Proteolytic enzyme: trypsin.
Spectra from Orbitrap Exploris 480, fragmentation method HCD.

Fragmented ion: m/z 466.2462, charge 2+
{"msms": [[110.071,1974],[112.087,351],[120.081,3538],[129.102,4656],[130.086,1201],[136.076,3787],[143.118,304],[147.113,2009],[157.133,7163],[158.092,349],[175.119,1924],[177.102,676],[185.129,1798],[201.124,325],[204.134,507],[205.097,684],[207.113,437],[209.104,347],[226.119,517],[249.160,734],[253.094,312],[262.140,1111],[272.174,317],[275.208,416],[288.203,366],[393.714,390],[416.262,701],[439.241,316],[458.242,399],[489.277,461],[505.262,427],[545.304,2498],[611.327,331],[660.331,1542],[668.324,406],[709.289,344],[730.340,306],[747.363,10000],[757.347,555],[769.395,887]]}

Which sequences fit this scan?
ALSDEQLR 0.99

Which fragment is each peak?
- 175.12: y1 +R
- 288.20: y2 +L
- 416.26: y3 +Q
- 545.30: y4 +E
- 660.33: y5 +D
- 747.36: y6 +S
- 185.13: b2 +AL
- 158.09: y1-NH3
- 730.34: y6-NH3
- 157.13: a2
- 201.12: int LS
- 112.09: imm. R-NH3

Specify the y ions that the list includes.
y1, y2, y3, y4, y5 and y6.

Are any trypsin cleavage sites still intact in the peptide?
Missed sites: 0.

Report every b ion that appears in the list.
b2.

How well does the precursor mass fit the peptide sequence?
Computed m/z 466.2458, giving +0.8 ppm error.